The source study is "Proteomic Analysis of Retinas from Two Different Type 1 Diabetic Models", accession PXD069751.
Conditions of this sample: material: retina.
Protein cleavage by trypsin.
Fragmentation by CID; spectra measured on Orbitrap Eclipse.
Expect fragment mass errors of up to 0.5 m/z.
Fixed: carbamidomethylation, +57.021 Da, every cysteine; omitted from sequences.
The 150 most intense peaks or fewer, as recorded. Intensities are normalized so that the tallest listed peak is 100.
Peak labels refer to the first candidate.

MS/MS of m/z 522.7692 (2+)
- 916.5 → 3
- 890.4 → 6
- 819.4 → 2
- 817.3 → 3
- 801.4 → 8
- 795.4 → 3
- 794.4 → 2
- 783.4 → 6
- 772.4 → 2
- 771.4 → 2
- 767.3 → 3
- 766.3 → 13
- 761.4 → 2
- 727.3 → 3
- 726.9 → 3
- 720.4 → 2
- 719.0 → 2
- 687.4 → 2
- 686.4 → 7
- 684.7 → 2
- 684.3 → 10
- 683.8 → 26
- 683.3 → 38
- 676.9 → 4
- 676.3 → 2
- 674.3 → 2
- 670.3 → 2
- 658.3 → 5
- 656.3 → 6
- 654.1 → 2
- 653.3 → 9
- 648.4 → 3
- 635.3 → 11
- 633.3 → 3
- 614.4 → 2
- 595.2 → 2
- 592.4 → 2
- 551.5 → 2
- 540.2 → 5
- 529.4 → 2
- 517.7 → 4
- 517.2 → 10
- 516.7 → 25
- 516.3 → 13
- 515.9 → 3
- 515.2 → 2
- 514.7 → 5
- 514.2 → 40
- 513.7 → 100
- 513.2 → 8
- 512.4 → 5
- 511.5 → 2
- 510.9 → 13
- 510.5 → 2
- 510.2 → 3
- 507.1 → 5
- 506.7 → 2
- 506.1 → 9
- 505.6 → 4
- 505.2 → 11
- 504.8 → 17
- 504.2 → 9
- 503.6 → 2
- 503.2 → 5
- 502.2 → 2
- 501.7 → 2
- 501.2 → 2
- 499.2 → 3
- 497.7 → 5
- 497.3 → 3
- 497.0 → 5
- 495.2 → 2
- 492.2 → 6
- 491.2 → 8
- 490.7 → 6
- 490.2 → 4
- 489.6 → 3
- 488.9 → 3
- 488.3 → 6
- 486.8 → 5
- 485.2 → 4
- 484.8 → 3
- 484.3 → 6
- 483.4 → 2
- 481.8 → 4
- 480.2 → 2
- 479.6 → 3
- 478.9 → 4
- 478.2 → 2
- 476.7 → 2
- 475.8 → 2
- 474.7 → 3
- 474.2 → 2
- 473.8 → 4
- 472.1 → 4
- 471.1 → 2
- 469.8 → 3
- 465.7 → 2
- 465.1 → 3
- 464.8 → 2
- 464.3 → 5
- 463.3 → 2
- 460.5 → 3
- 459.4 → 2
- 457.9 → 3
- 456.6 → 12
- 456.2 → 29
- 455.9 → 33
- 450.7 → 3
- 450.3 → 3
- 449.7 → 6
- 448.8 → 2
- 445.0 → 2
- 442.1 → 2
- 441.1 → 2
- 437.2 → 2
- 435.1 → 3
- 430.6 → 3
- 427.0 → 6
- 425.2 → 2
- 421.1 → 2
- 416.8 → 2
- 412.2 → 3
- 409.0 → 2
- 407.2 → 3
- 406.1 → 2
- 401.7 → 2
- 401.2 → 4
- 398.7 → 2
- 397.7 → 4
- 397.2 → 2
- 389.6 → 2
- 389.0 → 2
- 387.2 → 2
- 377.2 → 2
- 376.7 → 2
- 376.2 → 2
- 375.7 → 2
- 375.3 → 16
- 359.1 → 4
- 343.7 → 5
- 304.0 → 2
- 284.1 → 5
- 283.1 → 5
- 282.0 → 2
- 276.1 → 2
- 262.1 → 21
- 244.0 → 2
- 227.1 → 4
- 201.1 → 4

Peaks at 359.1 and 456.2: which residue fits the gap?
They sit 97.1 apart, and that matches proline (P) (residue mass 97.1).

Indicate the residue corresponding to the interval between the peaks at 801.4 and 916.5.
The spacing comes out at 115.1. That corresponds to aspartate (D), residue mass 115.0.

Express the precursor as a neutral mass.
1043.524 Da, found by subtracting 1.00728 from the m/z and multiplying the difference by 2.

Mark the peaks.
262.1	y2 +SR
375.3	y3 +I
488.3	y4 +L
686.4	y6 +PT
801.4	y7 +D
916.5	y8 +D
359.1	b3 +QDD
456.2	b4 +P
670.3	b6 +TL
227.1	b2-NH3
540.2	b5-NH3
653.3	b6-NH3
766.3	b7-NH3
513.7	parent-H2O++
654.1	b6-NH3 M+1
687.4	y6 M+1
767.3	b7-NH3 M+1

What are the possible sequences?
QDDPTLISR
Certainty: 0.99
Lower-ranked matches: none found

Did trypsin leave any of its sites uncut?
Missed sites: 0.